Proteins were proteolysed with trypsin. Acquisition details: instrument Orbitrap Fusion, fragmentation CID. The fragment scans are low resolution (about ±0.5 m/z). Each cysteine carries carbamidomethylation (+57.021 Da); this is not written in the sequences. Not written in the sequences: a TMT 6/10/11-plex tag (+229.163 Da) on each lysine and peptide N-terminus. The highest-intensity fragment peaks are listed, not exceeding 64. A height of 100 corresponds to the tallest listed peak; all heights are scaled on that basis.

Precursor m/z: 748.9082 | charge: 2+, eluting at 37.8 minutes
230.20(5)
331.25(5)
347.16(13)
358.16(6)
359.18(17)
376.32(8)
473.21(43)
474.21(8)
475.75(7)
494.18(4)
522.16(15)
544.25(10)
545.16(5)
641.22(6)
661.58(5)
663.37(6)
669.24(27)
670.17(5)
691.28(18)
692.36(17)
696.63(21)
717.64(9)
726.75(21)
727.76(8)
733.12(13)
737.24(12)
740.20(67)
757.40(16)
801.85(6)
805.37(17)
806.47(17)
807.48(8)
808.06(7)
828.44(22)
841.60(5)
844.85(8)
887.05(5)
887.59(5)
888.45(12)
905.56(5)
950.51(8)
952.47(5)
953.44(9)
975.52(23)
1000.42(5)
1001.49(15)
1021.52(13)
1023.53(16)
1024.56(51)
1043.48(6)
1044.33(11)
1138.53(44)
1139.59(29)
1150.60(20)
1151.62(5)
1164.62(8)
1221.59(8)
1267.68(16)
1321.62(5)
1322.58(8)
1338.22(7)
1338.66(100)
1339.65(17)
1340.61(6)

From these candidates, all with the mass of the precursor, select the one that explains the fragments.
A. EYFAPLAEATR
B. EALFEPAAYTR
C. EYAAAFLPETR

A
Matches among the b and y ions: 15 for A, 5 for B and 6 for C.

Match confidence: 0.99
Peak identities: 331.25 -> a(1) | 347.16 -> y(3) | 359.18 -> b(1) | 494.18 -> a(2) | 522.16 -> b(2) | 641.22 -> a(3) | 669.24 -> b(3) | 670.17 -> b(3) M+1 | 757.40 -> y(7) | 828.44 -> y(8) | 950.51 -> b(6) | 975.52 -> y(9) | 1021.52 -> b(7) | 1138.53 -> y(10) | 1139.59 -> y(10) M+1 | 1150.60 -> b(8) | 1151.62 -> b(8) M+1 | 1221.59 -> b(9) | 1322.58 -> b(10)